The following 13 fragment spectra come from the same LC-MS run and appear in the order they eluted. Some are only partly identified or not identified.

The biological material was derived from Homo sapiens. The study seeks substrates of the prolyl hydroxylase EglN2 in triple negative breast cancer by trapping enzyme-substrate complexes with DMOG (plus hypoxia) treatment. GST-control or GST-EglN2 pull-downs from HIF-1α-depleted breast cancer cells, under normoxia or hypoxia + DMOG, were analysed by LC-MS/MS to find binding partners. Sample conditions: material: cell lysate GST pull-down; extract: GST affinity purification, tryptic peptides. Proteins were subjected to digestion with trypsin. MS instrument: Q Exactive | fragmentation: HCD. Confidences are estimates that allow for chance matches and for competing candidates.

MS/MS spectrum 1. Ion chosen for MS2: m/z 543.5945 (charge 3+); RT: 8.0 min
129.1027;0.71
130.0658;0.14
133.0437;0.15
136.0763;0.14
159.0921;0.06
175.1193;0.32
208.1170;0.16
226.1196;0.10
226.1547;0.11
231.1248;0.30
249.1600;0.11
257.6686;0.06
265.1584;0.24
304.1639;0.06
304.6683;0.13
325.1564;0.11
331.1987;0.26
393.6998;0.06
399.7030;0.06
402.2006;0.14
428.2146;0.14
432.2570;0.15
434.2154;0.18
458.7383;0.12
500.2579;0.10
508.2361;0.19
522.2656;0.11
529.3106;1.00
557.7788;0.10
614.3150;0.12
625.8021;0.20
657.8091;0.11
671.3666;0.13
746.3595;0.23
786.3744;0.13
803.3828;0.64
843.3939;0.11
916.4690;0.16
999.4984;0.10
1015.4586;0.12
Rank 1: RKWAEDGGDAPS[Formyl]PSK 40%
Matched peaks:
129.1027  y1-18
159.0921  W immonium
331.1987  y3
393.6998  b6^2
428.2146  y4-18
508.2361  b9^2
614.3150  y6
671.3666  b5
843.3939  y9
1015.4586  b9

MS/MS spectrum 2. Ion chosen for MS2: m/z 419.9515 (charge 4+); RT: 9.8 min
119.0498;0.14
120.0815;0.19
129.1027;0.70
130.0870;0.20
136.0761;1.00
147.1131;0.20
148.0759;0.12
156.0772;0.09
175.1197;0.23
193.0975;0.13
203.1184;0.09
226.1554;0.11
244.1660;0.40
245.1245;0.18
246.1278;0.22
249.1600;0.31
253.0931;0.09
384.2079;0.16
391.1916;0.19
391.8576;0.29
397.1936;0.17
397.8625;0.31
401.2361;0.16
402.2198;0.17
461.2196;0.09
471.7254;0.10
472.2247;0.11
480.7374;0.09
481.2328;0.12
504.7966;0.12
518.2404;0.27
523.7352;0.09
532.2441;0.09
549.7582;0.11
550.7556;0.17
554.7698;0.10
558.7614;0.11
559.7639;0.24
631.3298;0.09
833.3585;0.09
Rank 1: [Carbamidomethyl]-YIADKHNM[Oxidation]LGGC[Carbamidomethyl]PK 35%
Matched peaks:
129.1027  y1-18
130.0870  y1-17
136.0761  Y immonium
147.1131  y1
193.0975  a1
226.1554  y2-18
244.1660  y2
461.2196  y4
518.2404  y5
631.3298  y6

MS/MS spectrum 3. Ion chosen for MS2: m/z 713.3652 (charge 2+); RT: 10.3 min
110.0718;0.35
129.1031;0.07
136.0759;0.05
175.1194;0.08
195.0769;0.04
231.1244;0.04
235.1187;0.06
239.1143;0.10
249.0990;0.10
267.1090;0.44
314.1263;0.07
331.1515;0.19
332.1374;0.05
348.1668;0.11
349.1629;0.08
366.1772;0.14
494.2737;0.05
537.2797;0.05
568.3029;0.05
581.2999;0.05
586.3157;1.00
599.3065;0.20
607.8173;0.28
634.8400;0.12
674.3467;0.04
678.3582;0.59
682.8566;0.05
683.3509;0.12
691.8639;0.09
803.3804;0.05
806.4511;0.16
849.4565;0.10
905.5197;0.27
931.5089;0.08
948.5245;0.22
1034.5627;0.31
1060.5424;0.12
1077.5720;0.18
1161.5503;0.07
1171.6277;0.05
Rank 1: NPHEVK[Carbamyl]PAYATR 60% / [Carbamyl]-NPHEVKPAYATR 10%
The site of the modification is ambiguous.
Matched peaks for the first candidate:
110.0718  H immonium
136.0759  Y immonium
175.1194  y1
195.0769  b2-17
235.1187  int(PH)
239.1143  int(HE-28)
249.0990  int(HE-18)
267.1090  int(HE)
331.1515  b3-18
332.1374  b3-17
349.1629  b3
366.1772  b6-17^2
537.2797  int(HEVK[Carbamyl])
581.2999  y5
599.3065  y10-17^2
607.8173  y10^2
678.3582  y6
849.4565  y7
931.5089  y8-17
948.5245  y8
1060.5424  y9-17
1077.5720  y9

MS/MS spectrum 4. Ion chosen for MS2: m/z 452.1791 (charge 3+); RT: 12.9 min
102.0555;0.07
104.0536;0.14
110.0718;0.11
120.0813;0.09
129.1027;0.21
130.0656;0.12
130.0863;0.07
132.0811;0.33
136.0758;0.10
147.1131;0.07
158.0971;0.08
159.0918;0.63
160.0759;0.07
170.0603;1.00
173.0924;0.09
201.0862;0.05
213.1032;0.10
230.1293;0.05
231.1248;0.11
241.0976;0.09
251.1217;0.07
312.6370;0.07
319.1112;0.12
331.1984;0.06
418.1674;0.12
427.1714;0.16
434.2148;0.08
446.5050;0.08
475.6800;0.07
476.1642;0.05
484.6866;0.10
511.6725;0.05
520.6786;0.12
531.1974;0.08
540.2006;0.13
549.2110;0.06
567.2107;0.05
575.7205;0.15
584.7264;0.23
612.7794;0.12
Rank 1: WAEDGGDAPSPSK plus a calcium ion in place of two protons (+37.947 Da), site not determined 90%
Matched peaks:
102.0555  E immonium
129.1027  y1-18
130.0863  y1-17
147.1131  y1
159.0918  W immonium
230.1293  a2
331.1984  y3
418.1674  y9-18^2
427.1714  y9^2
446.5050  p-17^3
475.6800  y10-18^2
484.6866  y10^2
540.2006  y11-18^2
549.2110  y11^2
575.7205  y12-18^2
584.7264  y12^2

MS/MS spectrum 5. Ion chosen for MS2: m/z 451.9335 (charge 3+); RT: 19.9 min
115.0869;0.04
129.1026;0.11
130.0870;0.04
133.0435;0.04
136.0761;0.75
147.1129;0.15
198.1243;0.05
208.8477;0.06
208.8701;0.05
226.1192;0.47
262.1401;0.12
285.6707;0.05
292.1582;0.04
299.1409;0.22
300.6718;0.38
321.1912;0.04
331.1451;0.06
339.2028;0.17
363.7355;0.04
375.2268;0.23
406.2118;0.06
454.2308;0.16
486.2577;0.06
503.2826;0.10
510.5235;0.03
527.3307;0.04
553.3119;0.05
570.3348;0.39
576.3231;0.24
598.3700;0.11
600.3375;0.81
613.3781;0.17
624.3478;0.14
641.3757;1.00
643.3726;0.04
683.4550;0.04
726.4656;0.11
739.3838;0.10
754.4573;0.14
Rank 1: [Carbamyl]-KRIEAIPQIDK 50% / K[Carbamyl]RIEAIPQIDK 40%
The site of the modification is ambiguous.
Matched peaks for the first candidate:
129.1026  y1-18
130.0870  y1-17
147.1129  y1
198.1243  int(PQ-28)
226.1192  int(PQ)
262.1401  y2
285.6707  b4^2
292.1582  y5-17^2
300.6718  y5^2
321.1912  b5^2
339.2028  int(IPQ)
375.2268  y3
454.2308  int(PQID)
486.2577  y4-17
503.2826  y4
553.3119  b4-17
570.3348  b4
600.3375  y5
613.3781  a5
624.3478  b5-17
641.3757  b5
726.4656  a6
754.4573  b6

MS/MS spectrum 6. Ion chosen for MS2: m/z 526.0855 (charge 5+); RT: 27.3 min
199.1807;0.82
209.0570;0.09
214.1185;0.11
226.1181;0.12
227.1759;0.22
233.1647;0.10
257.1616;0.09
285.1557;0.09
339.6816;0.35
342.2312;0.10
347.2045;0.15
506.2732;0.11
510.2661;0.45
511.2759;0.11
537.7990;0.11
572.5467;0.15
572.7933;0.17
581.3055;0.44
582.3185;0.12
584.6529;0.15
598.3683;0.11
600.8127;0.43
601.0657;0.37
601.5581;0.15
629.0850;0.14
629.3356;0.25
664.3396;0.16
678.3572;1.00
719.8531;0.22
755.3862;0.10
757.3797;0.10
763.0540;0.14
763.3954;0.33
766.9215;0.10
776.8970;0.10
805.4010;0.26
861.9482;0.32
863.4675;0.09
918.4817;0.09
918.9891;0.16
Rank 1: LLIFWSDRRNPHEVK[Carbamidomethyl]PAYATR 30%
Matched peaks:
199.1807  a2
227.1759  b2
339.6816  y6^2
347.2045  y3
510.2661  y4
581.3055  y5
584.6529  y14^3
678.3572  y6
763.0540  y18^3
763.3954  y18^3 M+1
863.4675  y7

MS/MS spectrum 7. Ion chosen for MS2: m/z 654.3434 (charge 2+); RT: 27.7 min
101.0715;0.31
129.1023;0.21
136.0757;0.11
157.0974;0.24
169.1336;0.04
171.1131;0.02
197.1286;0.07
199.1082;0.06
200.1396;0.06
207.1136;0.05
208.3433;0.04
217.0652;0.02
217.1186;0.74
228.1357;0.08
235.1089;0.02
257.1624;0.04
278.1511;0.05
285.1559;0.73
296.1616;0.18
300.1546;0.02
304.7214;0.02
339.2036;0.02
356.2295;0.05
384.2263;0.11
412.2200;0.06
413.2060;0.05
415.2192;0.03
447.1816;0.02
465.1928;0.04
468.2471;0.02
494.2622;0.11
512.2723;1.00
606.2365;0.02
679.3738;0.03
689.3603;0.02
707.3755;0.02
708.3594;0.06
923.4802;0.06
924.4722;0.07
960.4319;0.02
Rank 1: GVQVPVSQ[Deamidated]PPTPT 95%
Molecular formula: C58H94N14O20
Matched peaks:
101.0715  Q immonium
129.1023  a2
157.0974  b2
169.1336  int(VP-28)
197.1286  int(VP)
199.1082  y2-18
200.1396  int(VQ-28)
217.1186  y2
228.1357  int(VQ)
257.1624  a3
278.1511  int(PPT-18)
285.1559  b3
296.1616  int(PPT)
300.1546  y3-18
356.2295  a4
384.2263  b4
413.2060  int(PVSQ[Deamidated])
415.2192  y4
494.2622  y5-18
512.2723  y5
924.4722  y9

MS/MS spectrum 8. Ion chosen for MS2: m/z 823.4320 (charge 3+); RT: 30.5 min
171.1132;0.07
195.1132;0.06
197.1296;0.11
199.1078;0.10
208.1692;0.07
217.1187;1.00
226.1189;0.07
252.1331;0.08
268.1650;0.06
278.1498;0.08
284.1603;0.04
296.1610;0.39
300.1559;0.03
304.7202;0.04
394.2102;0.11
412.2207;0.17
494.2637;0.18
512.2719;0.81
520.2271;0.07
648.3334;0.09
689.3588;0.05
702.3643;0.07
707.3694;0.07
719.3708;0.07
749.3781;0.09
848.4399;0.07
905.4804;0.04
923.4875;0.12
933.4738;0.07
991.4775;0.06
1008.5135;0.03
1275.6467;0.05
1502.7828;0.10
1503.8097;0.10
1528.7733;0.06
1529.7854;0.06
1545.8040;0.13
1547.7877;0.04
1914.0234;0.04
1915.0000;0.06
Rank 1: no reliable match

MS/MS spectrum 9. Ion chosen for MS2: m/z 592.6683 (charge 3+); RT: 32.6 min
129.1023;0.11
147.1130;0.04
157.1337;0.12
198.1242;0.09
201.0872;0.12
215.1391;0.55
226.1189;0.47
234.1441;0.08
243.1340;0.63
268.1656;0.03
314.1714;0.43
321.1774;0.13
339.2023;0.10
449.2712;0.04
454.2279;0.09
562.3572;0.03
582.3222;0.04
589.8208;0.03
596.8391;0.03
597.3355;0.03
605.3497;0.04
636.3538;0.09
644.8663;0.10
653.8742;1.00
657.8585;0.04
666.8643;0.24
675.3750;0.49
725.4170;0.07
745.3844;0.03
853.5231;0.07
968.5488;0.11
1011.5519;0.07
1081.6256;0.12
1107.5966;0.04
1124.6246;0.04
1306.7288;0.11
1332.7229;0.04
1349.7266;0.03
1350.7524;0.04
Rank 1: unidentified

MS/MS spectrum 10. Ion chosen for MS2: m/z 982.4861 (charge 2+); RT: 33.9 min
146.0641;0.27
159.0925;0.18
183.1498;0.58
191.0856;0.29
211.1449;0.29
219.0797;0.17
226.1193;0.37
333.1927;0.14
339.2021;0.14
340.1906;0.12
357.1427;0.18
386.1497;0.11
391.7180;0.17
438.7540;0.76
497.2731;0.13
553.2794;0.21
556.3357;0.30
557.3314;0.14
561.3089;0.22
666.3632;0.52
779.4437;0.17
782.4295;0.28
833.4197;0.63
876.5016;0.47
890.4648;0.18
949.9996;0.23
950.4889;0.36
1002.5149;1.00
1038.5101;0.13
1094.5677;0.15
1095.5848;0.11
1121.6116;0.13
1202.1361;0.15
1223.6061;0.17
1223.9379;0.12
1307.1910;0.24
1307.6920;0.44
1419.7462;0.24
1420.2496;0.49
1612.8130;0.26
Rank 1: no peptide assigned

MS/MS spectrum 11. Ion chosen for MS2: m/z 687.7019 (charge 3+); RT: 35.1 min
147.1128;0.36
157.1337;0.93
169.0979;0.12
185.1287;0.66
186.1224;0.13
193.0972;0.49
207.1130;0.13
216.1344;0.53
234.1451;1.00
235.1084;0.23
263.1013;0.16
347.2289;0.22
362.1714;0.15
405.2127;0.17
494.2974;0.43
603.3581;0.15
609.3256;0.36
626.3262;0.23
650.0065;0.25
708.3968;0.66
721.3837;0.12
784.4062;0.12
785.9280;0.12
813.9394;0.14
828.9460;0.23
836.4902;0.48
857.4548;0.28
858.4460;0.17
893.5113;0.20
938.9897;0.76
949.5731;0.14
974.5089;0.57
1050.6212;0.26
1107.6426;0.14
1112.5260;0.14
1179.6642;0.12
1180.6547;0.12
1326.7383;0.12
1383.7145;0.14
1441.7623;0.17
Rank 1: IAYSK[Carbamidomethyl]DFETLKVDFLSK 70%
Matched peaks:
147.1128  y1
157.1337  a2
185.1287  b2
207.1130  int(AY-28)
216.1344  y2-18
234.1451  y2
235.1084  int(AY)
263.1013  int(DF)
347.2289  y3
362.1714  int(VDF)
494.2974  y4
609.3256  y5
626.3262  y15^3
650.0065  y16^3
708.3968  y6
721.3837  y12^2
784.4062  b13^2
813.9394  y13^2
836.4902  y7
857.4548  y14^2
938.9897  y15^2
949.5731  y8
974.5089  y16^2
1050.6212  y9
1112.5260  b9
1179.6642  y10
1326.7383  y11
1441.7623  y12

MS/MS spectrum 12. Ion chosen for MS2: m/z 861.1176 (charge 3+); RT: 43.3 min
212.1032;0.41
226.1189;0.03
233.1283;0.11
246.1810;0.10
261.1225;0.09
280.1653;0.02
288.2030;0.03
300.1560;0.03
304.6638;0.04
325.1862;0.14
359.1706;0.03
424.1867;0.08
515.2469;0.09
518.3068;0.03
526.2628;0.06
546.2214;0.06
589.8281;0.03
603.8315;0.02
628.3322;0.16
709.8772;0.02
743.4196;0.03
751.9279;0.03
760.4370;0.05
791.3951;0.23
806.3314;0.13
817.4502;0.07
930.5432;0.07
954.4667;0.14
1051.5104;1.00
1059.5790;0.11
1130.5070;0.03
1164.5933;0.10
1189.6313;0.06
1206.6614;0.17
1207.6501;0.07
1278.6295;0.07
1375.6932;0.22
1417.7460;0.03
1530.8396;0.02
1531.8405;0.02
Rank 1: NKKFELGLEFPNLPYYIDGD[Dehydrated]VK 45% / NKKFELGLEFPNLPYYID[Dehydrated]GDVK 45%
The site of the modification is ambiguous.
Matched peaks for the first candidate:
212.1032  int(PN)
226.1189  b2-17
233.1283  int(PY-28)
246.1810  y2
261.1225  int(PY)
300.1560  int(ELG)
325.1862  y3-18
359.1706  int(FPN)
424.1867  int(PYY)
515.2469  y5
518.3068  b4
526.2628  y9^2
603.8315  b10^2
628.3322  y6
743.4196  b6-17
760.4370  b6
791.3951  y7
817.4502  b7
930.5432  b8
954.4667  y8
1051.5104  y9
1059.5790  b9
1164.5933  y10
1189.6313  b10-17
1206.6614  b10
1278.6295  y11
1375.6932  y12
1417.7460  b12
1530.8396  b13
1531.8405  b13 M+1

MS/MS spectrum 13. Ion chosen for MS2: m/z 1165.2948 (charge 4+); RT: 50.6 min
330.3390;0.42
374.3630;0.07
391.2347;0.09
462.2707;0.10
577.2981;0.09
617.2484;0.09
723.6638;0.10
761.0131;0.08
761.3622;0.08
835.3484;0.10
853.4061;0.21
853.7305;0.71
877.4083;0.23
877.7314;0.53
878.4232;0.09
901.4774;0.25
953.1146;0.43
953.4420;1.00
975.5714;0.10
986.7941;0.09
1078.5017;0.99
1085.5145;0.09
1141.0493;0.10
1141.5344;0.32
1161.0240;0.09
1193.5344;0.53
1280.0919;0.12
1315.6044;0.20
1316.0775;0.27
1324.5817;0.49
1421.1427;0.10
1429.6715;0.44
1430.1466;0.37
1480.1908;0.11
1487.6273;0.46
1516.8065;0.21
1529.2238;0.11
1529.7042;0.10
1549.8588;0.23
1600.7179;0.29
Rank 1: LC[Carbamidomethyl]HKTYLN[Deamidated]GDHVTHPDFMLYDALDVVLYMDPMC[Carbamidomethyl]LDAFPK with an M+2 precursor 90%
Molecular formula: C210H311N49O61S5
Matched peaks:
391.2347  y3
462.2707  y4
577.2981  y5
617.2484  int(PMC[Carbamidomethyl]LD)
761.0131  b19^3
853.7305  b21^3
877.4083  b22^3
953.4420  b24^3
1078.5017  y9
1141.0493  b19^2
1193.5344  y10
1280.0919  b21^2
1315.6044  b22^2
1324.5817  y11
1421.1427  b24-17^2
1429.6715  b24^2
1487.6273  y12
1600.7179  y13